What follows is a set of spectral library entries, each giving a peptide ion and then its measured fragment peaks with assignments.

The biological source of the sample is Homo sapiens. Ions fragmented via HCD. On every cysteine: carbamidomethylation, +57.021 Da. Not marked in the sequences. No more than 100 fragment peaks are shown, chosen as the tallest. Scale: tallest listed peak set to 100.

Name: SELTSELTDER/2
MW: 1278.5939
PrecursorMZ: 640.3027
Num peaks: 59
92.226 2
101.071 4
102.055 4 imm. E
110.072 4
120.081 29
129.102 7
130.050 2
136.076 7
147.113 4
148.197 2
154.050 7
169.134 2
171.076 4
175.119 23 y1
181.097 4
187.144 9 internal LT-CO
189.087 40 a2
189.104 2
197.128 4 internal LT-H2O
215.139 20 internal LT
217.082 100 b2
225.124 3 internal EL-H2O
233.165 15
243.134 3 internal EL
245.076 2 internal DE
261.159 2
300.118 2
304.161 39 y2
312.155 3 b3-H2O
330.165 15 b3
390.716 3
413.203 6 b4-H2O
419.189 8 y3
431.211 15 b4
440.287 6
462.043 2
466.226 3
500.237 2 b5-H2O
514.250 2
520.233 16 y4
523.261 7 y9-H2O²⁺
565.165 2
576.879 2
633.321 25 y5
700.376 10
744.361 2 y6-H2O
762.364 22 y6
764.898 3
811.910 3
819.919 3
820.418 10
828.929 18
849.393 66 y7
851.391 4
901.512 3
933.429 3
950.442 71 y8
1045.501 6
1063.530 29 y9
Confidence: 0.99

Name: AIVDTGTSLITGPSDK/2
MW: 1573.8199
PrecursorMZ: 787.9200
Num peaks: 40
117.330 4
118.584 4
120.081 7
131.118 30
147.112 6 y1
157.134 100 a2
175.120 6
185.129 90 b2
215.103 10 internal VD
217.084 6 internal DT
225.123 14
242.151 57
269.219 6
284.196 11 b3
305.181 7
316.151 10 internal VDT
349.171 11 y3
357.140 8 internal GPSD
387.185 7
433.241 10
446.224 28 y4
503.248 72 y5
604.294 82 y6
717.378 52 y7
766.345 12
830.461 10 y8
917.495 25 y9
956.385 38
1018.530 14 y10
1075.564 64 y11
1085.424 24
1176.618 43 y12
1186.472 30
1273.642 9
1291.649 50 y13
1292.631 56
1293.671 10
1333.556 52
1334.531 54
1390.704 38 y14
Confidence: 0.99

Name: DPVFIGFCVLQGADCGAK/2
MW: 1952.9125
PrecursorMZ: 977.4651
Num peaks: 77
136.076 16
143.118 5
147.113 6 y1
159.092 8
169.097 4
169.133 9 internal PV-CO
175.119 4
181.097 9
183.149 4
185.092 3 a2
197.128 16 internal PV
199.181 8
200.139 4 y2-H2O
213.087 19 b2
215.140 4
216.098 4
227.113 4
227.176 9
233.165 8 internal FI-CO
242.187 4
248.142 4
261.158 7 internal FI
277.154 4
294.144 8 b3-H2O
294.179 5
312.155 85 b3
312.190 8
314.171 6
321.159 6
344.195 7 internal PVF
373.185 5
427.256 5
431.226 17 a4
435.203 32 y4
459.223 69 b4
511.292 4
544.314 4 a5
549.283 4
550.230 14 y5
552.304 4
572.306 29 b5
577.269 6
621.267 5 y6
629.332 15 b6
670.326 5
678.284 37 y7
763.405 4
765.390 14
768.408 4
776.395 5 b7
783.396 6
788.351 6 y8-H2O
789.324 18 y8-NH3
806.351 16 y8
814.434 6
815.419 7
840.442 4
871.417 4 y16²⁺
911.492 90
919.430 31 y9
920.447 5
924.977 6
928.483 7
971.482 8
1009.968 6
1018.502 15 y10
1024.575 22
1025.594 8
1178.534 32 y11
1325.589 18 y12
1326.610 7
1382.617 100 y13
1412.715 17
1413.712 20
1414.742 6
1495.713 35 y14
1642.746 28 y15
Confidence: 0.99

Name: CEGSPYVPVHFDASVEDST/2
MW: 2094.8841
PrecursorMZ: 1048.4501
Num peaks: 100
110.071 11 imm. H
120.066 14 y1
133.043 48 a1
136.076 6 imm. Y
145.060 5 internal GS
159.112 4 internal SV-CO
171.076 20
175.071 5 internal DS-CO
181.060 6
187.107 8 internal SV
189.087 15 y2-H2O
199.053 10
199.071 26
203.066 13 internal DS
207.097 19 y2
227.067 6 internal ED-H2O
229.118 6 internal VE
233.128 25 internal PY-CO
245.078 8 internal ED
256.092 9
261.123 38 internal PY
262.085 49 a2
272.070 8 b2-H2O
272.172 5
273.053 10
278.150 6
286.103 20
290.080 100 b2
304.115 7 y3-H2O
314.100 9
329.091 5 b3-H2O
332.112 5
332.196 7
334.187 11 internal PVH
344.147 6 internal VED
347.101 79 b3
348.153 5 internal SPY
355.160 6
360.191 24 internal PYV
388.129 10
389.111 27
397.135 18
398.106 6
405.177 4 internal GSPY
406.138 26 a4
412.196 6
415.145 11
416.122 33 b4-H2O
417.108 7
431.177 6 internal SVED
433.155 8 y4-H2O
434.133 70 b4
451.166 7 y4
481.255 9 internal PVHF
488.176 12
504.243 6
516.209 6
552.176 6
596.281 18 internal PVHFD
639.288 4
649.261 4
667.321 21 internal PVHFDA
676.237 8 b6-H2O
693.373 6 internal PYVPVH
694.249 12 b6
736.340 10
737.898 5
748.303 5
754.351 15
764.833 4 b14-H2O²⁺
765.324 12 a7
775.308 20 b7-H2O
793.315 19 b7
835.409 19
840.439 6
853.417 13
901.369 7
955.463 6
982.460 17
1026.498 8
1095.520 6
1097.489 31
1107.454 16 y10
1113.535 7
1126.497 5 b10
1135.607 5
1184.521 13
1194.586 6
1196.557 5
1212.608 6
1285.566 9 y12-H2O
1303.580 53 y12
1341.642 11
1402.645 9 y13
1456.673 15
1459.635 6 b13
1474.800 7
1546.654 4 b14
1645.736 7 b15
1662.766 29 y15
Confidence: 0.99